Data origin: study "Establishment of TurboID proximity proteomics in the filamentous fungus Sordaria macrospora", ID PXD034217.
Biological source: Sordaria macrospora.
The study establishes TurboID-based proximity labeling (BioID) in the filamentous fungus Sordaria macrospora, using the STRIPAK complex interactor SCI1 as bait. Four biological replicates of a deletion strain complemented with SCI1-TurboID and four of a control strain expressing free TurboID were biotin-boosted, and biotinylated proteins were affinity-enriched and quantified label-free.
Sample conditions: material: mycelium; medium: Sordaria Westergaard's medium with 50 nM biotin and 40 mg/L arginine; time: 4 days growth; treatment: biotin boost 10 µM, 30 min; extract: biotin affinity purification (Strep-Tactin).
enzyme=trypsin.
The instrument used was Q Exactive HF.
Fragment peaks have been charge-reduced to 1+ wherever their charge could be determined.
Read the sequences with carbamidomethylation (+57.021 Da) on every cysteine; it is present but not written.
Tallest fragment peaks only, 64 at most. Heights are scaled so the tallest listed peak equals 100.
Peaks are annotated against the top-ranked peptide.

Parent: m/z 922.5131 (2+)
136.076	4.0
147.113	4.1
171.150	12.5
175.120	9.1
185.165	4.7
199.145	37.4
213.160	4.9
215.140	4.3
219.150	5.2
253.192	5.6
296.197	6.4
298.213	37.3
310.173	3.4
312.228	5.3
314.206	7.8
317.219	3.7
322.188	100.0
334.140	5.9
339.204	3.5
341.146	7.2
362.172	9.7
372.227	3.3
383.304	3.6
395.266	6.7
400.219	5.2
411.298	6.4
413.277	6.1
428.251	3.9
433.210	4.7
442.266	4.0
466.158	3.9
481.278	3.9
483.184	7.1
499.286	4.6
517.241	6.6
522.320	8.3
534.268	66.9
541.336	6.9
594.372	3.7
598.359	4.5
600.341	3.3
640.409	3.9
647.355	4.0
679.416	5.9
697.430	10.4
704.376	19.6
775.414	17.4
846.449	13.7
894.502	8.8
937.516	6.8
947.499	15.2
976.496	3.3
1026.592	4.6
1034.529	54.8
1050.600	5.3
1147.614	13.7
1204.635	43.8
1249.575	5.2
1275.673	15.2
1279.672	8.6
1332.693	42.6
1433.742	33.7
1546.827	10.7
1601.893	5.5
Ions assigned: y(1) +R = 175.120, y(2) +F = 322.188, y(4) +PD = 534.268, y(5) +I = 647.355, y(6) +G = 704.376, y(7) +A = 775.414, y(8) +A = 846.449, y(9) +T = 947.499, y(10) +S = 1034.529, y(11) +I = 1147.614, y(12) +G = 1204.635, y(13) +A = 1275.673, y(14) +G = 1332.693, y(15) +T = 1433.742, y(16) +L = 1546.827, b(2) +VV = 199.145, b(3) +V = 298.213, b(4) +L = 411.298, b(7) +TGA = 640.409, b(8) +G = 697.430, y(4)-NH3 = 517.241, b(8)-H2O = 679.416, a(2) = 171.150, a(4) = 383.304, int. VL-CO = 185.165, int. VL = 213.160, int. LT = 215.140, int. VLT-H2O = 296.197, int. VVL = 312.228, int. VLT = 314.206, int. AGIP = 339.204, int. VVLT = 413.277
Peptide: VVVLTGAGISTAAGIPDFR
Conf.: 99%
Formula: C83H138N22O25
Backbone bonds with an ion: 16 of 18
Species: Sordaria macrospora
Precursor neutral mass: 1843.012 Da
Stretches of unproven order: P16-D17